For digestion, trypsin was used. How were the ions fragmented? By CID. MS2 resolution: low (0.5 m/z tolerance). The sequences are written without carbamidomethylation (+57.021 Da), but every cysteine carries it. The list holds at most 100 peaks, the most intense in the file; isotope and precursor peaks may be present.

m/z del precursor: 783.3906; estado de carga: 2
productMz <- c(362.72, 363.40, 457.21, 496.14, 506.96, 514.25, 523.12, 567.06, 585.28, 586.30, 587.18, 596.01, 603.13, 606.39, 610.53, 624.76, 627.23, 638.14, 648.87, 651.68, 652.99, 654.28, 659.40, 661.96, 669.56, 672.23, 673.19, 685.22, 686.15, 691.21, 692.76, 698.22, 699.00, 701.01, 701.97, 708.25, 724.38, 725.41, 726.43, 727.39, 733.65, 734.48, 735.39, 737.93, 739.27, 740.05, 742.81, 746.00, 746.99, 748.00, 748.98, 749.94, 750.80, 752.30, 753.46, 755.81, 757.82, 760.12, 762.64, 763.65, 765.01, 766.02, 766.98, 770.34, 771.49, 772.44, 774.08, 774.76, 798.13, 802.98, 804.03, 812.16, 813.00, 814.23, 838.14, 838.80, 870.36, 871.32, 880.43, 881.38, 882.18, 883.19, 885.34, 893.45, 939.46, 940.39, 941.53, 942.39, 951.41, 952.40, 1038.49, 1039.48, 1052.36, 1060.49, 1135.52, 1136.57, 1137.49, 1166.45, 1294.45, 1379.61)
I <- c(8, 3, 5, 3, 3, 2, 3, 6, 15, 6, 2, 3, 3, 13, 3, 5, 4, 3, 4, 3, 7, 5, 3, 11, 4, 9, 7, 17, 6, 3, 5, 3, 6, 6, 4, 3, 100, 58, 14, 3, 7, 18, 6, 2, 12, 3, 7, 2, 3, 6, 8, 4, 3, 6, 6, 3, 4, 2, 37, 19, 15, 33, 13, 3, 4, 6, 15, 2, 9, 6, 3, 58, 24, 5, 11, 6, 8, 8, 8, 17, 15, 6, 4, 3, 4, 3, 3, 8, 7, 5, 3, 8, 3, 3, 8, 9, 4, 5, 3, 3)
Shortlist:
1. DQPAVLGAEPGMQPR (confidence 95%)
Theoretical neutral mass: 1564.7668 Da
Order taken from the database: D1-Q2, P3-L6, P10-M12, P14-R15
Matched peaks:
a8: 724.38
b8-H2O: 734.48
b9: 881.38
y6: 685.22
b6-H2O: 606.39
y13^2: 661.96
y11-H2O: 1136.57
y9: 942.39
b8: 752.30
y6+i: 686.15
b12: 1166.45
y8: 885.34
y10-NH3: 1038.49
b13: 1294.45
y4-NH3: 514.25